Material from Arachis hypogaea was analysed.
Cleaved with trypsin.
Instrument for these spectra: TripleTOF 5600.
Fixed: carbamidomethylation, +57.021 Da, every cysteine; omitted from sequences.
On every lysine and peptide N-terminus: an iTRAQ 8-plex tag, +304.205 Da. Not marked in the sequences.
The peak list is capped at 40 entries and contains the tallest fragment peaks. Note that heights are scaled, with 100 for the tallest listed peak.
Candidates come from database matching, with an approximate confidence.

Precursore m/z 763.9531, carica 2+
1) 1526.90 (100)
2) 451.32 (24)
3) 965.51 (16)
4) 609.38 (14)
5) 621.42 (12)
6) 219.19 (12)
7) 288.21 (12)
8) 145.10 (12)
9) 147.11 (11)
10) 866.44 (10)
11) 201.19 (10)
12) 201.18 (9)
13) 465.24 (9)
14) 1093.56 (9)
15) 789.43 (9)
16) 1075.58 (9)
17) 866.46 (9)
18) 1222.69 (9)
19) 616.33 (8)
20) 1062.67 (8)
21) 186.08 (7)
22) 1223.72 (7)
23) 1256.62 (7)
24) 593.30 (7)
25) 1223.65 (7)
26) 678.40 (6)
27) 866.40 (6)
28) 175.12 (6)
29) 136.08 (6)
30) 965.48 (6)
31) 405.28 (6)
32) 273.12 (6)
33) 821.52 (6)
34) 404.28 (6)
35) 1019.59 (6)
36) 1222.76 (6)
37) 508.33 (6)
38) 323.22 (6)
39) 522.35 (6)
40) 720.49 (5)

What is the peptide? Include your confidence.
CAGLTVLGK (confidence 0.99)

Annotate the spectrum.
y1 451.32
b1 465.24
y2 508.33
b3 593.30
y3 621.42
y4 720.49
b5-H2O 789.43
y5 821.52
b7 1019.59
y8 1062.67

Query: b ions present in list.
b1, b3 and b7.

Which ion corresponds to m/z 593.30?
m/z 593.30 is assigned as b3, that is, the first 3 residues (CAG), charge 1+.

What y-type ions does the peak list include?
y1, y2, y3, y4, y5 and y8.

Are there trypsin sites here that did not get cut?
Count: 0.